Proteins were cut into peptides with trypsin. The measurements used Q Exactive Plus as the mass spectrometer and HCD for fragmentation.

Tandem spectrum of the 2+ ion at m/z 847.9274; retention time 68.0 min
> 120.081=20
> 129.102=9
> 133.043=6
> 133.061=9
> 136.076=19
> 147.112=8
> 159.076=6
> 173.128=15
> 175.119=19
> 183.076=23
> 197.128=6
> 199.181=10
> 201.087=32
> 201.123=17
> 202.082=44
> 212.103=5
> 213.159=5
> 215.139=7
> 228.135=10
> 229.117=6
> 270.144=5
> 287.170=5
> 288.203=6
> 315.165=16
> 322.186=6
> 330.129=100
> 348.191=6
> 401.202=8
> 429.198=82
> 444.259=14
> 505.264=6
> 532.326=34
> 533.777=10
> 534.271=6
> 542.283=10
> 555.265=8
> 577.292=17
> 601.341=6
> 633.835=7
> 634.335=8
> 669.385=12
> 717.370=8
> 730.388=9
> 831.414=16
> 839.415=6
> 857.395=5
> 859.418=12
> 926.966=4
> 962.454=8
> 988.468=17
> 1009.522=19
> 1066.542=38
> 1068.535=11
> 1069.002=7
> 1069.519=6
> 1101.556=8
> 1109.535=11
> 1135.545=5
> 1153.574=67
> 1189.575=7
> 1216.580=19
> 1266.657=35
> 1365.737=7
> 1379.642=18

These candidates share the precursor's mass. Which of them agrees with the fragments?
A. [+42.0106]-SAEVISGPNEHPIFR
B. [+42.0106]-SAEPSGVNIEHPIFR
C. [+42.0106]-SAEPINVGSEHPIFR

Select A ([+42.0106]-SAEVISGPNEHPIFR). How many b and y ions does each candidate match? 17 for A, 7 for B and 7 for C.

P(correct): 99%
Fragment assignments:
- 330.129: b3
- 429.198: b4
- 1153.574: y10
- 1066.542: y9
- 1266.657: y11
- 532.326: y4
- 201.087: b2
- 183.076: b2-H2O
- 120.081: imm(F)
- 1009.522: y8
- 175.119: y1
- 201.123: internal-IS
- 577.292: y10++
- 173.128: internal-IS-CO
- 669.385: y5
- 542.283: b5
- 533.777: y9++
- 401.202: a4
- 634.335: y11++ M+1
- 633.835: y11++
- 1365.737: y12
- 229.117: internal-EV
- 839.415: precursor-NH3++
- 505.264: y8++
- 322.186: y2
- 212.103: internal-PN
- 213.159: internal-VI
Probable second peptide in the scan: SNIYDLEEENAQLR/2 at m/z 847.41, with b2 202.082, y2 288.203, b3 315.165, y5 601.341, y6 730.388, y8 988.468, y9 1101.556, y10 1216.580, y11 1379.642